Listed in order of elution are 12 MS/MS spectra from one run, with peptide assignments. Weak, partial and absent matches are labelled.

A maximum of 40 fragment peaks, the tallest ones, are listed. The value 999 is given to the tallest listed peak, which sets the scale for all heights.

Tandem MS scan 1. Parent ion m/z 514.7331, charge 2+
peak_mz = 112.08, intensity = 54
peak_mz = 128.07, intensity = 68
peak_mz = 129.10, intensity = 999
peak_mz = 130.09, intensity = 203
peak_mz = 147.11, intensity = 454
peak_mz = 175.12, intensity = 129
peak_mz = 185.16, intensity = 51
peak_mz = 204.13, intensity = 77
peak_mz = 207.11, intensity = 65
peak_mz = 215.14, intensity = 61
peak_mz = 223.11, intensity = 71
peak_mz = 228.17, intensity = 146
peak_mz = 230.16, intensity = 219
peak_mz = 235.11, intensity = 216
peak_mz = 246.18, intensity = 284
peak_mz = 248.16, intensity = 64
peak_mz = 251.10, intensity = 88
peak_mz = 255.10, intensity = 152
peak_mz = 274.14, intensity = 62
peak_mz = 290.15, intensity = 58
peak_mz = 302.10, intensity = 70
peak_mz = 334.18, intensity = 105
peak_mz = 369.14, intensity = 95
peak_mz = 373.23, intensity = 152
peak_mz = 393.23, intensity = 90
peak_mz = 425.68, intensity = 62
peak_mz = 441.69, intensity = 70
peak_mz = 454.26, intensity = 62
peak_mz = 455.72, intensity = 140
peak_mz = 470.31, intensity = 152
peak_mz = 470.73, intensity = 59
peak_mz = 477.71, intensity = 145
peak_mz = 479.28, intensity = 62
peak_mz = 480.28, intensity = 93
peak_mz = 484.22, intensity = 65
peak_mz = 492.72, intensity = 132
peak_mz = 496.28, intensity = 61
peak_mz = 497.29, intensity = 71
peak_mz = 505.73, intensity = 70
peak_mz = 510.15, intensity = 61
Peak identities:
129.10  y1-18
130.09  y1-17
147.11  y1
228.17  b2
248.16  y2
505.73  parent-18^2+
510.15  b4
Leading candidate: VKNDIASTK + an iron(III) ion in place of three protons (+52.911 Da) (site open) (fairly confident, 90%)
Measured neutral mass: 1027.452 Da

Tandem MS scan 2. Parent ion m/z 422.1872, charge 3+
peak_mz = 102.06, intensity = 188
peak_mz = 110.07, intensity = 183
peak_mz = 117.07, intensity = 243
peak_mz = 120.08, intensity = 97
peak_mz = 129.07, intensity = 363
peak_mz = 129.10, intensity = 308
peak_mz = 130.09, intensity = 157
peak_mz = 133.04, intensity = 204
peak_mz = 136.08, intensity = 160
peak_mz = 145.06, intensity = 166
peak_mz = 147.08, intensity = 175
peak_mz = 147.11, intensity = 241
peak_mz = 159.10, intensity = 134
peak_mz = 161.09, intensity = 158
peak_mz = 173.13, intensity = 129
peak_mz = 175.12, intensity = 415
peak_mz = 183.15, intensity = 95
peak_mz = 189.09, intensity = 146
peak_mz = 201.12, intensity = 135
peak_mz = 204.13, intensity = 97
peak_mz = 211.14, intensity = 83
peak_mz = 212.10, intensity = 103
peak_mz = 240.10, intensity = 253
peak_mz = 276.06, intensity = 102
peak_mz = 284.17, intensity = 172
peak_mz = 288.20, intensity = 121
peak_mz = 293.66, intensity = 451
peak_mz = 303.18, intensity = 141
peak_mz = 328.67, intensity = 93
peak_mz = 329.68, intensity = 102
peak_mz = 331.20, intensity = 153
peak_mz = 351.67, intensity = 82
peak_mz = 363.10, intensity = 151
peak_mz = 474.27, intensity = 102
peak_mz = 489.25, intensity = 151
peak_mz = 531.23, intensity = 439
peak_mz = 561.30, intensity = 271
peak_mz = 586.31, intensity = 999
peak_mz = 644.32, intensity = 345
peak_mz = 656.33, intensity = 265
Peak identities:
110.07  Imm-H
117.07  a2
129.10  y1-18
130.09  y1-17
133.04  Imm-C(cam)
145.06  b2
147.11  y1
284.17  y2
363.10  internal-SC[+57.0215]D
531.23  y4
644.32  y5
Leading candidate: GSC[+57.0215]DSILSC[+57.0215]HK at M+1 (confident, 99%)
Calculated mass: 1262.5384 Da
Measured neutral mass: 1263.540 Da (M+1 peak)

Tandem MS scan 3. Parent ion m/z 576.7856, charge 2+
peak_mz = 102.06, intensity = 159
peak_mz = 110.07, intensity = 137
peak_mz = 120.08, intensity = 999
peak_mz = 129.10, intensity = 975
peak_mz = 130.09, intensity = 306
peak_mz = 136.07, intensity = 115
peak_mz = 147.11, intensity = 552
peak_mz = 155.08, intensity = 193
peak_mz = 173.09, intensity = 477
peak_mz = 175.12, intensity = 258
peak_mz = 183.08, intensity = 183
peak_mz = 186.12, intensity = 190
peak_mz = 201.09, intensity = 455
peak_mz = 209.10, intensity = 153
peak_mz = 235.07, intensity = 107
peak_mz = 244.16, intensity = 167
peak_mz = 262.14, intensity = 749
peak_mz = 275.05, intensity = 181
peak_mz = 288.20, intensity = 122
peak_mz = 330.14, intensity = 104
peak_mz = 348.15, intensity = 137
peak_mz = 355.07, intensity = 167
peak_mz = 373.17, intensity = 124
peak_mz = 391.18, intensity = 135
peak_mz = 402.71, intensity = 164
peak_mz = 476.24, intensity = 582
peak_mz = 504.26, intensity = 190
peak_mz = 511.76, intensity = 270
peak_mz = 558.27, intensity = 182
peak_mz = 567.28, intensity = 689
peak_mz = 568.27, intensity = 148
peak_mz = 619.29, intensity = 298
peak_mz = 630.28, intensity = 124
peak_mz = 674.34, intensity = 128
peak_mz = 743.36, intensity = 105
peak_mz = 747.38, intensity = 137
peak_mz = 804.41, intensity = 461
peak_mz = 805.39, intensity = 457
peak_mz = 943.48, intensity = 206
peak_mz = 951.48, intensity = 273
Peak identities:
102.06  a1
120.08  Imm-F
129.10  y1-18
130.09  y1-17
147.11  y1
173.09  a2
183.08  b2-18
186.12  internal-GK
201.09  b2
262.14  y2
330.14  b3-18
348.15  b3
373.17  y3-18
391.18  y3
402.71  y7^2+
476.24  y8^2+
504.26  y4
511.76  y9^2+
567.28  parent-18^2+
619.29  y5
630.28  b6-18
747.38  y6
804.41  y7
951.48  y8
Leading candidate: EAFGKDIEDK at M+1 (confident, 99%)
Calculated mass: 1150.5506 Da
Measured neutral mass: 1151.557 Da (M+1 peak)

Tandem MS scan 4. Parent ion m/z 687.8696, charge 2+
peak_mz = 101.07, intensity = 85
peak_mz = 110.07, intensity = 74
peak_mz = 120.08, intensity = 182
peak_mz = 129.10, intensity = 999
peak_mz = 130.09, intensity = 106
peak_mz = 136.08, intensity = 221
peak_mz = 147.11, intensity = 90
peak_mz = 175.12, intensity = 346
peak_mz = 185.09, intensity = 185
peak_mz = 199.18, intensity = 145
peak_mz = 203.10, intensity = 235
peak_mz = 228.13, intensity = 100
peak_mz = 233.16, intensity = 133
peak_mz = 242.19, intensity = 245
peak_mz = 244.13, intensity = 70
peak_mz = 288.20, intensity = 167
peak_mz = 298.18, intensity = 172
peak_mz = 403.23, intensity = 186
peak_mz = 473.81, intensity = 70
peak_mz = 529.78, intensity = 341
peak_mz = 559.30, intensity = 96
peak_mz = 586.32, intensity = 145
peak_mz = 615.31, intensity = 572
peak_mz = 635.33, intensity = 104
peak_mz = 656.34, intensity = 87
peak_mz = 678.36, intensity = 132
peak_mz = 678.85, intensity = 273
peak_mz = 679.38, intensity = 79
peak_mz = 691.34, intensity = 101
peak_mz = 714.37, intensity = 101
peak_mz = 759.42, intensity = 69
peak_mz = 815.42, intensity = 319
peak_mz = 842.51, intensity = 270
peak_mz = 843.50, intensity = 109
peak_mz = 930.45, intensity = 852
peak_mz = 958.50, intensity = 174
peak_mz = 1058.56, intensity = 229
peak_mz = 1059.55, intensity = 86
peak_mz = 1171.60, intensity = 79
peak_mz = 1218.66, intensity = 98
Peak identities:
175.12  y1
185.09  b2-18
203.10  b2
242.19  internal-LK
244.13  internal-KD
298.18  b3-18
403.23  y3
529.78  y9^2+
559.30  b5
586.32  y10^2+
615.31  y5
678.36  parent-18^2+
678.85  parent-17^2+
714.37  y6
759.42  b7
815.42  y7
930.45  y8
1058.56  y9
Leading candidate: TTLKDTVPDVER at M+1 (confident, 99%)
Calculated mass: 1372.7198 Da
Measured neutral mass: 1373.725 Da (M+1 peak)

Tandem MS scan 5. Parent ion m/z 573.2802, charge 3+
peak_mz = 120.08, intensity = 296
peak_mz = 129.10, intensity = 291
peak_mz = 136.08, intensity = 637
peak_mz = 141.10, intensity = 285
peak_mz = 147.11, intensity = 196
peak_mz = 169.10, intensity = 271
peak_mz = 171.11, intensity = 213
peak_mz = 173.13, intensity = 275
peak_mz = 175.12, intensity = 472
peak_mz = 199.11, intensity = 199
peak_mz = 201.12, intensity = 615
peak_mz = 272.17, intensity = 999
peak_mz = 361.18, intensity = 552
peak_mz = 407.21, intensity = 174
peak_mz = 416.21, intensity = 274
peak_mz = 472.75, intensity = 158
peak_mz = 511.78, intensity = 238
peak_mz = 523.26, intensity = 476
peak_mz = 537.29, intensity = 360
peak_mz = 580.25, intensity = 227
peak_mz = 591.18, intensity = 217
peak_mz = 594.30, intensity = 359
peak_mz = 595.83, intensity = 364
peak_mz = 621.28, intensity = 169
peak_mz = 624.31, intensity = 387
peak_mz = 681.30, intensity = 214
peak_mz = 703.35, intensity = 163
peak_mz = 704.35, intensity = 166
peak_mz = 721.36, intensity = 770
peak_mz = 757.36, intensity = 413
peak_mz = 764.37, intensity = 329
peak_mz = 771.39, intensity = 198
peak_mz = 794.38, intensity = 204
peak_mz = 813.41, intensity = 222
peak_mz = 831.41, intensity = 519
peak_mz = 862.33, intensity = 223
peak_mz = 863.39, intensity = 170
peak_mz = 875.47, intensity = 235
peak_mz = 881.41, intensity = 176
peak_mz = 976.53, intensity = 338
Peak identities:
120.08  Imm-F
175.12  y1
361.18  y6^2+
416.21  internal-TLSN
523.26  y4
580.25  b6
624.31  y5
681.30  b7
703.35  y6-18
704.35  y6-18 isotope
721.36  y6
794.38  b8
863.39  b9-18
881.41  b9
Leading candidate: GGNDHVTLSNPTNFSR at M+2 (fairly confident, 90%)
Calculated mass: 1714.8023 Da
Measured neutral mass: 1716.819 Da (M+2 peak)

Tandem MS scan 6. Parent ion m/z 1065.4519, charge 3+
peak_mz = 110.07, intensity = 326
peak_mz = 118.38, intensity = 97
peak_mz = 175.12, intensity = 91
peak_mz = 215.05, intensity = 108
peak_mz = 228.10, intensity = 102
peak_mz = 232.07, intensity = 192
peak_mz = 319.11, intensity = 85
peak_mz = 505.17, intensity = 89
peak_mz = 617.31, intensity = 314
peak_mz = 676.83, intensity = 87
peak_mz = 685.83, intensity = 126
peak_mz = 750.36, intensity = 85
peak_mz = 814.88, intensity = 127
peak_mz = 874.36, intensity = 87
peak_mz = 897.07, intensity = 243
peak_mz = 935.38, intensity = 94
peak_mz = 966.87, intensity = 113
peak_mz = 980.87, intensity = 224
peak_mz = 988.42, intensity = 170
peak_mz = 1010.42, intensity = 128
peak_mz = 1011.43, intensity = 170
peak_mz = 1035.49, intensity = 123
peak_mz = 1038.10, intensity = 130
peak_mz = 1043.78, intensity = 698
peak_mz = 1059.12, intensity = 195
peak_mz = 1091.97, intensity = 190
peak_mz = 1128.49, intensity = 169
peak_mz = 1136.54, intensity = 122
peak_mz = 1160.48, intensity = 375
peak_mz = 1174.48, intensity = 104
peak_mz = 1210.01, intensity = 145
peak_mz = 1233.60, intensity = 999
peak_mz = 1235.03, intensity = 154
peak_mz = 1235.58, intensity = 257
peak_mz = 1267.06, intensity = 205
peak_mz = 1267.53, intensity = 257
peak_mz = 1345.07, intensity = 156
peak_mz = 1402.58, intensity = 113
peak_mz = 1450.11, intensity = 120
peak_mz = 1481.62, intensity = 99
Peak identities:
110.07  Imm-H
175.12  y1
232.07  b2
319.11  b3
505.17  b5
617.31  y11^2+
676.83  y12-18^2+
685.83  y12^2+
750.36  y13^2+
814.88  y14^2+
874.36  b9
980.87  b17^2+
1010.42  y17^2+
1011.43  b10
1035.49  y9
1043.78  parent-64^3+
1059.12  parent-18^3+
1091.97  y18^2+
1128.49  y19-64^2+
1136.54  y10
1160.48  y19^2+
1174.48  b11
1210.01  y20^2+
1233.60  y11
1267.06  y21^2+
1345.07  y23^2+
1402.58  y24^2+
1481.62  y26^2+
Leading candidate: AC[+57.0215]SADGVNVHYM[+15.9949]EDEEHPTGTC[+57.0215]AVLVC[+57.0215]R at M+1 (confident, 99%)
Calculated mass: 3192.3369 Da
Measured neutral mass: 3193.334 Da (M+1 peak)

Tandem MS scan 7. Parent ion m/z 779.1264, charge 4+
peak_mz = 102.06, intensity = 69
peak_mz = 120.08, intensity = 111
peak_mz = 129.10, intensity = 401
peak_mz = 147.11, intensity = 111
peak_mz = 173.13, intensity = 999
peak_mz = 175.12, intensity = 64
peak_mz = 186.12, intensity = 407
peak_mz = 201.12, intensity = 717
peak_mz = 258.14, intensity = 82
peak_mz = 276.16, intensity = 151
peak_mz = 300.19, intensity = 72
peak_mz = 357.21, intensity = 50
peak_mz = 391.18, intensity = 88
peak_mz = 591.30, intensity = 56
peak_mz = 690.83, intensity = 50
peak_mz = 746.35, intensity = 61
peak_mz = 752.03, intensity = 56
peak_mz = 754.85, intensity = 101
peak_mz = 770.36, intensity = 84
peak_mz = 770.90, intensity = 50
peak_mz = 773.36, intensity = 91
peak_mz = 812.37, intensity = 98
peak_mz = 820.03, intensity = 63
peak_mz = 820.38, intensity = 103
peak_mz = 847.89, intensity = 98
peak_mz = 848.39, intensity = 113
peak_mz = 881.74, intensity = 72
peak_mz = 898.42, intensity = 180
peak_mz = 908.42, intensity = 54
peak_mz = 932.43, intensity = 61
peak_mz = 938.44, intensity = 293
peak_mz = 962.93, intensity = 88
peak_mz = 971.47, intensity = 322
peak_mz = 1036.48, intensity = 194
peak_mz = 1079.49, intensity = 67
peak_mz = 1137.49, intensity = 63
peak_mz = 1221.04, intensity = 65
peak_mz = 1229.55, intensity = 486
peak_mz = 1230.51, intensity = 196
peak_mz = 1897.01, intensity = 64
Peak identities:
102.06  Imm-E
120.08  Imm-F
129.10  y1-18
147.11  y1
173.13  a2
186.12  internal-GK
201.12  b2
258.14  y2-18
276.16  y2
300.19  b3
357.21  b4
391.18  y3
591.30  y5
746.35  y13-17^2+
754.85  y13^2+
812.37  y14^2+
820.03  y22^3+
847.89  y15^2+
848.39  y15^2+ isotope
881.74  y24^3+
898.42  y16^2+
938.44  y26^3+
962.93  y17^2+
971.47  y27^3+
1036.48  y9
1137.49  y20^2+
1221.04  y22-17^2+
1229.55  y22^2+
Leading candidate: SLVGLGKPSSDFETADESQKESTQSIDEK at M+1 (confident, 99%)
Calculated mass: 3111.4732 Da
Measured neutral mass: 3112.476 Da (M+1 peak)

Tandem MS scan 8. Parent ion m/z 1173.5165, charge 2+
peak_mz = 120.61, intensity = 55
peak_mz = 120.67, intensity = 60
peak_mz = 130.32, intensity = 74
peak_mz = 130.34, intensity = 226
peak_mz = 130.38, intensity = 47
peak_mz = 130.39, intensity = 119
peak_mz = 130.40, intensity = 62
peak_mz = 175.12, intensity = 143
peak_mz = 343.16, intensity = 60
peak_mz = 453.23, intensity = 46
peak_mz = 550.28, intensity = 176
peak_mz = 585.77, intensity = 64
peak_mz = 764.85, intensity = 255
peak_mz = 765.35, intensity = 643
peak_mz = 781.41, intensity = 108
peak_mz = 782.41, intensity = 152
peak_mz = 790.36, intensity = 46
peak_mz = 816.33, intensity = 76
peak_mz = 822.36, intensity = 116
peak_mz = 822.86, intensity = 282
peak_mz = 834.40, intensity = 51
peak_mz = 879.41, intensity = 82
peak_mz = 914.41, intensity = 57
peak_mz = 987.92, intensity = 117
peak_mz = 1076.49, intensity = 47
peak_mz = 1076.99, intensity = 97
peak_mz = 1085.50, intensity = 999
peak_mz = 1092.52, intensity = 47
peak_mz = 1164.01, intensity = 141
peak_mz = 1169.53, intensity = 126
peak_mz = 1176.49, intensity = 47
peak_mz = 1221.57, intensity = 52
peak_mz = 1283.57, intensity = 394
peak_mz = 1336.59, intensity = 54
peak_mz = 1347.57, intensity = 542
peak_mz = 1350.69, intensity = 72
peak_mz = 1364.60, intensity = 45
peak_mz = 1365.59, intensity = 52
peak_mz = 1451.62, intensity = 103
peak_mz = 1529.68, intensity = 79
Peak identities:
175.12  y1
764.85  y12^2+
765.35  y12^2+ isotope
816.33  b8
822.36  y13^2+
822.86  y13^2+ isotope
1169.53  y9
Leading candidate: AGLESQDDFPDMSTEEFNRR at M+2 (tentative, 60%)
Measured neutral mass: 2345.018 Da (M+2 peak)

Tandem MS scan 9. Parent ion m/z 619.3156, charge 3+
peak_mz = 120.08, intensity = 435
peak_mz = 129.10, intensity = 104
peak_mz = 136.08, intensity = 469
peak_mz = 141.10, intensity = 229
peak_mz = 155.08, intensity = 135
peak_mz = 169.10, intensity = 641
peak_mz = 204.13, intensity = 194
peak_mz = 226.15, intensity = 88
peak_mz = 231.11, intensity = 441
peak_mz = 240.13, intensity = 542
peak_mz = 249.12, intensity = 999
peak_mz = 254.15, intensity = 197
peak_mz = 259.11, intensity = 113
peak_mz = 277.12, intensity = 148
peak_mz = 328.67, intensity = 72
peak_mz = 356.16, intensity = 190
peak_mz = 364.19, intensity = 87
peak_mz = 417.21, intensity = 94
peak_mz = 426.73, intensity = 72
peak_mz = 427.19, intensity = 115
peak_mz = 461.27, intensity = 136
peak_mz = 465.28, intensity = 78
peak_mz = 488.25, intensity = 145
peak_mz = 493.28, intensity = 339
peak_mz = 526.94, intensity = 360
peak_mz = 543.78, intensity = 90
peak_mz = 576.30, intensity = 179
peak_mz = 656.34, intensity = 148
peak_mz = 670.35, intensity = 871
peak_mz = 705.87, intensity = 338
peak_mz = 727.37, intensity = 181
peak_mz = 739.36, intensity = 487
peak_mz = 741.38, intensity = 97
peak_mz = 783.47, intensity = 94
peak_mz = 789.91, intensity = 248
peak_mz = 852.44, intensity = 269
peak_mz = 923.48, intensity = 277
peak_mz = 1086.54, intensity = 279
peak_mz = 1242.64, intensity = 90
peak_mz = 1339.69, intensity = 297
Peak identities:
120.08  Imm-F
129.10  y1-18
136.08  Imm-Y
141.10  internal-PA-28
155.08  internal-PG
169.10  internal-PA
204.13  y2
240.13  internal-PAA
249.12  a2
254.15  internal-PGV
259.11  b2-18
277.12  b2
356.16  b3-18
417.21  internal-PGVY
426.73  y7^2+
461.27  y4
488.25  internal-PGVYA
493.28  internal-PAAPGV
526.94  y15^3+
543.78  y9^2+
576.30  y5
670.35  y12^2+
705.87  y13^2+
739.36  y6
741.38  y14^2+
789.91  y15^2+
852.44  y7
923.48  y8
1086.54  y9
1242.64  y11
1339.69  y12
Leading candidate: EFPAAPGVYAIYDKEGK at M+1 (confident, 99%)
Calculated mass: 1853.9200 Da
Measured neutral mass: 1854.925 Da (M+1 peak)

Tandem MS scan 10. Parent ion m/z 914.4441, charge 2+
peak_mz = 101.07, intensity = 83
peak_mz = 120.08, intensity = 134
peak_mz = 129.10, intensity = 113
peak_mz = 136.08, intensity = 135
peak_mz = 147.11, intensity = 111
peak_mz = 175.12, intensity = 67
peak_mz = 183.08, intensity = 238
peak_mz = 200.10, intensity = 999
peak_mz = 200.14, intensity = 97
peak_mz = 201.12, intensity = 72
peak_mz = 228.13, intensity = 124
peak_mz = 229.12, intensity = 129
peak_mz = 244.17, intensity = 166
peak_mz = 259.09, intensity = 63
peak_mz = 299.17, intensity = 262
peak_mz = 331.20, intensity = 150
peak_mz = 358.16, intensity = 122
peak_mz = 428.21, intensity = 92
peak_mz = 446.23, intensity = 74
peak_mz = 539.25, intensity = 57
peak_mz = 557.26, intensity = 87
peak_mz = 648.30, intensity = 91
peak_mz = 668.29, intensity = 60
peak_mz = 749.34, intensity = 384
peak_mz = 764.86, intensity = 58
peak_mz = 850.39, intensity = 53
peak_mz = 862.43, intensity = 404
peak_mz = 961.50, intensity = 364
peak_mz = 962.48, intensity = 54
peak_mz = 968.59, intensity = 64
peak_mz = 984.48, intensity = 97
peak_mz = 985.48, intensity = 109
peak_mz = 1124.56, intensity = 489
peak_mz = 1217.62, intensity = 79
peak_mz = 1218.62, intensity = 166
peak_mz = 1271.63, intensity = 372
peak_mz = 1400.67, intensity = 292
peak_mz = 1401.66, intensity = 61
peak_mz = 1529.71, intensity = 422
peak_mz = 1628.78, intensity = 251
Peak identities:
101.07  Imm-Q
120.08  Imm-F
129.10  y1-18
136.08  Imm-Y
147.11  y1
183.08  b2-17
200.10  b2
200.14  internal-QV-28
201.12  internal-VE-28
228.13  internal-QV
229.12  internal-VE
244.17  y2
259.09  internal-EE
299.17  b3
331.20  y3
358.16  internal-VEE
428.21  b4
446.23  y4
539.25  b5-18
557.26  b5
648.30  y5
749.34  y6
862.43  y7
961.50  y8
1124.56  y9
1271.63  y10
1400.67  y11
1529.71  y12
1628.78  y13
Leading candidate: AQVEEFYVITW[+15.9949]DSPK (fairly confident, 90%)
Calculated mass: 1826.8727 Da
Precursor mass error: +0.5 ppm
Measured neutral mass: 1826.874 Da

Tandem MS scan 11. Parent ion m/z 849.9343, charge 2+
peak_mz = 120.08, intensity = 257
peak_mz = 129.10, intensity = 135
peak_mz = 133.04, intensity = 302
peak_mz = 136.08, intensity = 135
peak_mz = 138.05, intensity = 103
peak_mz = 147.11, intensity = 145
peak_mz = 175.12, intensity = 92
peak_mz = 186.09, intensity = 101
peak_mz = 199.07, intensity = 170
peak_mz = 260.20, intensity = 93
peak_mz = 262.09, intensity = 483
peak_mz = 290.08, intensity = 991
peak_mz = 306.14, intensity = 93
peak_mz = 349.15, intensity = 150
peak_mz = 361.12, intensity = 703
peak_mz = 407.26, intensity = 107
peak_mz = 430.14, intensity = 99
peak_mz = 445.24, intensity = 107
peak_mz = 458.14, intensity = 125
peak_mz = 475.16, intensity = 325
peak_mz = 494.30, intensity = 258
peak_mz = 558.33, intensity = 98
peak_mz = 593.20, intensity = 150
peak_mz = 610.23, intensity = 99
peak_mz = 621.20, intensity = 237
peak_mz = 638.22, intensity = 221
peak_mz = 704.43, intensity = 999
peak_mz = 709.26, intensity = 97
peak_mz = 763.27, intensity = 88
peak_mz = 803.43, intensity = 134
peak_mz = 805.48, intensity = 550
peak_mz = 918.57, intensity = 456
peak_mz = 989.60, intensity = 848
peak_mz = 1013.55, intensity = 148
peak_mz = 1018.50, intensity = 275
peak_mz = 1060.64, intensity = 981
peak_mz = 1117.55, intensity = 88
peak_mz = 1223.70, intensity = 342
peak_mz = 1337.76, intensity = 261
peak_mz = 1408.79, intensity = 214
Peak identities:
120.08  Imm-F
129.10  y1-18
133.04  a1
136.08  Imm-Y
147.11  y1
186.09  internal-AN
260.20  y2
262.09  a2
290.08  b2
306.14  internal-YAA
349.15  internal-ANY
361.12  b3
407.26  y3
445.24  internal-PISF
458.14  b4-17
475.16  b4
494.30  y4
558.33  internal-PISFL
610.23  a5
621.20  b5-17
638.22  b5
704.43  y6
709.26  b6
763.27  b7-17
805.48  y7
918.57  y8
989.60  y9
1060.64  y10
1223.70  y11
1337.76  y12
1408.79  y13
Leading candidate: C[+57.0215]EANYAALTPISFLK at M+1 (confident, 99%)
Calculated mass: 1696.8494 Da
Measured neutral mass: 1697.854 Da (M+1 peak)

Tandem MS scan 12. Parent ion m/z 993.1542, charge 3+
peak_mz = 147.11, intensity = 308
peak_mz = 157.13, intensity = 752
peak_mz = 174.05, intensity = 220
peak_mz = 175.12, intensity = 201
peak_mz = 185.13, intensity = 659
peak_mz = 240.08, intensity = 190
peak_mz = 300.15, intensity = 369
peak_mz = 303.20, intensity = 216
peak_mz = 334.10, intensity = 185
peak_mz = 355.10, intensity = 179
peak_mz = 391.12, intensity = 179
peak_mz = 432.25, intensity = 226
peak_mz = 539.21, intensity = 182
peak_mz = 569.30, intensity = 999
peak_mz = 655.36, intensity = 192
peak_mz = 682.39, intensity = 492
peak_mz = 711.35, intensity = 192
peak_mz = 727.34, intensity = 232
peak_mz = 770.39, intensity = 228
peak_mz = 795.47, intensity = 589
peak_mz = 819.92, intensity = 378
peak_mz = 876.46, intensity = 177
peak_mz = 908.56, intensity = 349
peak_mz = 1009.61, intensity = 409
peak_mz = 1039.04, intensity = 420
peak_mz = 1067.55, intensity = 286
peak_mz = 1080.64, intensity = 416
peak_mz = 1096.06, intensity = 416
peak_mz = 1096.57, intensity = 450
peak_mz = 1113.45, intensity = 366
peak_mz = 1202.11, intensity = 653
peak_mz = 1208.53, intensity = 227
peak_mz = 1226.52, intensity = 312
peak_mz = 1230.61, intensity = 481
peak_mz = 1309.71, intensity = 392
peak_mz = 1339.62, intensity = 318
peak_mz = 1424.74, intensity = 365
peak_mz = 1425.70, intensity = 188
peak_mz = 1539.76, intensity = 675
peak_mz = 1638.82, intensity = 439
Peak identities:
147.11  y1
157.13  a2
185.13  b2
300.15  b3
303.20  y3
334.10  internal-DW[+31.9898]
391.12  internal-DW[+31.9898]G
432.25  y4
539.21  internal-PDGGPD
569.30  y5
655.36  y13^2+
682.39  y6
770.39  y15^2+
795.47  y7
819.92  y16^2+
876.46  y17^2+
908.56  y8
1009.61  y9
1039.04  y20^2+
1067.55  y21^2+
1080.64  y10
1096.06  y22^2+
1113.45  b11
1202.11  y24^2+
1208.53  b12-18
1226.52  b12
1230.61  y25^2+
1309.71  y13
1339.62  b13
1424.74  y14
1539.76  y15
1638.82  y16
Leading candidate: ALDW[+31.9898]GPDGGPDLIVDDGGDATLLIHEGVK (fairly confident, 90%)
Calculated mass: 2976.4353 Da
Precursor mass error: +1.8 ppm
Measured neutral mass: 2976.441 Da

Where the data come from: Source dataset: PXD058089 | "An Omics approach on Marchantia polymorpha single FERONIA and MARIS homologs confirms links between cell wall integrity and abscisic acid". Taxonomy: Marchantia polymorpha. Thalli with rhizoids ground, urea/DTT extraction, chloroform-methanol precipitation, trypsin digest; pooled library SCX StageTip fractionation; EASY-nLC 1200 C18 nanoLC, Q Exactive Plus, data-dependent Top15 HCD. Sample details: run type: fraction series; material: thallus with rhizoids; pooled conditions: Tak-1, Tak-2, Mpfer-1, Mpmri-1; extract: strong cation exchange fractionation; fraction: SCX fraction 7. Protease for the digest: trypsin. Instrument: Q Exactive Plus; fragmentation: HCD.